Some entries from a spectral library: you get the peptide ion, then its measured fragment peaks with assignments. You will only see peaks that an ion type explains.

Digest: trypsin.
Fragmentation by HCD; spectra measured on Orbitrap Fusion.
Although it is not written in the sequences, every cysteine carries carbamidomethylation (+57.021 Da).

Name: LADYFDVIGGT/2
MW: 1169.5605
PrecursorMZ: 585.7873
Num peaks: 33
120.0655 198 y1
120.0808 275 imm F
136.0756 184 imm Y
157.1334 303 a2
159.0763 421 y2-18
171.1124 48 int IG
177.0870 121 y2
185.1286 204 b2
185.1646 64 int VI-28
213.1600 57 int VI
215.1020 47 int DV
216.0976 999 y3-18
228.1341 270 int IGG
234.1084 50 y3
251.1021 91 int DY-28
263.1019 47 int FD
279.0977 70 int DY
300.1557 246 b3
328.1860 77 int DVI
329.1821 147 y4-18
347.1913 77 y4
350.1352 77 int ADY
362.1699 109 int FDV
426.1641 121 int DYF
435.2240 69 a4
463.2192 40 b4
475.2544 50 int FDVI
525.2339 68 int YFDV
541.1932 150 int DYFD
543.2779 42 y6-18
690.3457 50 y7-18
725.3148 87 b6
824.3844 126 b7
Confidence: secure, 99%

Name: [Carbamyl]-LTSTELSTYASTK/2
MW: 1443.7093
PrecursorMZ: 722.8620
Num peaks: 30
129.1023 752 a1
130.0864 68 y1-17
136.0758 204 imm Y
147.1127 150 y1
157.0972 522 b1
201.1229 105 int LS
213.0872 74 int TE-18
230.1499 96 a2
231.0971 84 int TE
240.1343 285 b2-18
248.1606 177 y2
258.1447 398 b2
327.1658 325 b3-18
335.1922 427 y3
406.2281 320 y4
428.2145 266 b4-18
541.7725 65 y10-18(2+)
557.2561 338 b5-18
569.2932 265 y5
575.2684 85 b5
670.3425 354 y6
688.3475 96 b6
739.3637 89 y7-18
757.3713 999 y7
870.4562 774 y8
981.4861 84 y9-18
999.4998 495 y9
1100.5471 452 y10
1187.5769 401 y11
1288.6255 230 y12
Confidence: probable, 85%

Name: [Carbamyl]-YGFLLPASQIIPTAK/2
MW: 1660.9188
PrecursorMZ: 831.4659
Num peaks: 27
120.0810 273 imm F
129.1021 50 y1-18
136.0755 113 imm Y
169.0968 47 int PA
179.0812 66 a1
183.1487 60 int LP-28
207.0763 93 b1
211.1443 60 int LP
218.1501 46 y2
264.0978 390 b2
318.1821 150 int GFL
329.1812 48 int SQI
383.1713 294 a3
384.1854 80 int PASQ
398.2388 39 y4-18
411.1660 999 b3
416.2500 500 y4
497.2721 280 int PASQI
513.3018 64 y10(2+)
524.2498 450 b4
529.3347 78 y5
610.3557 284 int PASQII
637.3331 45 b5
642.4183 58 y6
928.5477 54 y9
1025.5977 729 y10
1138.6879 119 y11
Confidence: probable, 90%